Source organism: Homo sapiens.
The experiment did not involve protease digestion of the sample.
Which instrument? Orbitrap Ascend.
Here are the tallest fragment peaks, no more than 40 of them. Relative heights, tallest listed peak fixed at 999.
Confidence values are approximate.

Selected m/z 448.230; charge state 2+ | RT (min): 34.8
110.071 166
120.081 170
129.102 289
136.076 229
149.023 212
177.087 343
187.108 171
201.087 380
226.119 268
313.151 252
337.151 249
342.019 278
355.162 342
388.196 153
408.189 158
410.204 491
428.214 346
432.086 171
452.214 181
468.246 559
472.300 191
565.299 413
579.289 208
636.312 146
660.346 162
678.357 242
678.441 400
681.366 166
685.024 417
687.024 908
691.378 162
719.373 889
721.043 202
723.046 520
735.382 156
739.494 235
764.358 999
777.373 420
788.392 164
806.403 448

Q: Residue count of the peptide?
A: A total of 9 residues.

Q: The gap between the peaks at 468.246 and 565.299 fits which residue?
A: The match is proline (P): gap 97.053, residue mass 97.053.

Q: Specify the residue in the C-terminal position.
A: Alanine (A).

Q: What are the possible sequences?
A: LPQEPPGSA
Certainty: 0.95

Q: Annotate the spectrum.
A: 177.09: y2; 313.15: y4-H2O; 337.15: PQE-H2O internal; 355.16: PQE internal; 410.20: y5-H2O; 428.21: y5; 452.21: PQEP internal; 468.25: b4; 565.30: b5; 691.38: a7; 719.37: b7; 764.36: y8-H2O; 788.39: b8-H2O; 806.40: b8

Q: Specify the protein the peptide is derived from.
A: Patatin-like phospholipase domain-containing protein 6 (PNPLA6, Q8IY17), residues 1364 to 1372.

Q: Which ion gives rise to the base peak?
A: m/z 764.358 is assigned as y8-H2O, that is, the last 8 residues (PQEPPGSA), charge 1+ after loss of water.

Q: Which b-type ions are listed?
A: b4, b5, b7 and b8.

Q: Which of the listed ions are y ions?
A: y2 and y5.